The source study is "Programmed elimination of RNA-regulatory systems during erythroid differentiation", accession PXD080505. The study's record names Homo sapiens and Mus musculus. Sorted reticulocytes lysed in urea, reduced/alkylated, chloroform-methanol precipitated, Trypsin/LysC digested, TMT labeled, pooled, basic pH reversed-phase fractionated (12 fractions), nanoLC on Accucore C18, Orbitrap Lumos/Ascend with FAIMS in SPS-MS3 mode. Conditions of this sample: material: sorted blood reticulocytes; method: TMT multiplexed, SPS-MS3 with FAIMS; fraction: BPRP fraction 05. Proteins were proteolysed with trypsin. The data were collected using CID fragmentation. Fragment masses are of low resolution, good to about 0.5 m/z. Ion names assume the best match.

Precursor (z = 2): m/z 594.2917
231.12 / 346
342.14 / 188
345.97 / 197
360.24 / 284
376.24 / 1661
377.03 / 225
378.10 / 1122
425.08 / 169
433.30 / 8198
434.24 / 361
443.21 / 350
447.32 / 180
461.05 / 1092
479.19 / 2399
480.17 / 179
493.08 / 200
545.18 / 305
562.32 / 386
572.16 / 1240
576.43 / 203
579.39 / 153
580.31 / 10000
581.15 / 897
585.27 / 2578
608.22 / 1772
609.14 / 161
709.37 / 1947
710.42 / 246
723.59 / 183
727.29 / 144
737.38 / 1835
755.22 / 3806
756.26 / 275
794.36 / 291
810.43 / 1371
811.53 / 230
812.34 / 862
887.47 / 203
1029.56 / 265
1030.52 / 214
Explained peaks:
y1	376.24
y2	433.30
y3	580.31
y4	709.37
y5	810.43
b2	231.12
b3	378.10
b4	479.19
b5	608.22
b6	755.22
b7	812.34
y3-H2O	562.32
b3-H2O	360.24
b4-H2O	461.05
b6-H2O	737.38
b7-H2O	794.36
prec-H2O²⁺	585.27
y2 13C	434.24
b4 13C	480.17
y3 13C	581.15
b5 13C	609.14
y4 13C	710.42
b6 13C	756.26
y5 13C	811.53
Candidate sequences:
  DDFTEFGK(tmt) (almost certain, 99%)
Modified residues: a TMT 6/10/11-plex tag on K8 | Chemical formula: C51[13C]4H79N10[15N]O18 | Monoisotopic mass: 1186.5709 Da | Mass error: -1.7 ppm | Share of listed intensity explained: 91% | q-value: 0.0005 | Neutral mass: 1186.569 Da